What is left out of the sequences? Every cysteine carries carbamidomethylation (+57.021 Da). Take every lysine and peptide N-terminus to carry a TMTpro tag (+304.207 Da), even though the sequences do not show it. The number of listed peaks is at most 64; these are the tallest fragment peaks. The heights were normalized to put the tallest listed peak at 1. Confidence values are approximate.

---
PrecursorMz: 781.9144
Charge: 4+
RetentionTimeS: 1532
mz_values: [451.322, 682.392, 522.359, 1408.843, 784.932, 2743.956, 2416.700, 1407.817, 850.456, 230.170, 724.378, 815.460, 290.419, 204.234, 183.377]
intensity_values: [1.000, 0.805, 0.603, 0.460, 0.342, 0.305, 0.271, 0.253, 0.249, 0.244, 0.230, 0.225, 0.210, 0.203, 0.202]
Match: RSSEDKQEMLQTEGSQCAK
Confidence: 0.90
Mods: only the fixed ones
Precursor error: +5.6 ppm
Matched intensity: 58%
Bond coverage: 6 of 18
Source protein: V-type proton ATPase subunit H (Atp6v1h, Q8BVE3)
Position in protein: 57-75
Organism: Mus musculus
Residues whose order the peaks leave open: R1-E8, L10-E13, G14-Q16
Fragment annotation: {"451.322": "y1", "522.359": "y2", "682.392": "y3", "784.932": "b8^2+", "850.456": "b9^2+", "724.378": "b13^3+"}

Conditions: Sample from Mus musculus. Recorded for this sample: material: medial prefrontal cortex. Proteolytic enzyme: trypsin. For these measurements the instrument was Orbitrap Fusion Lumos.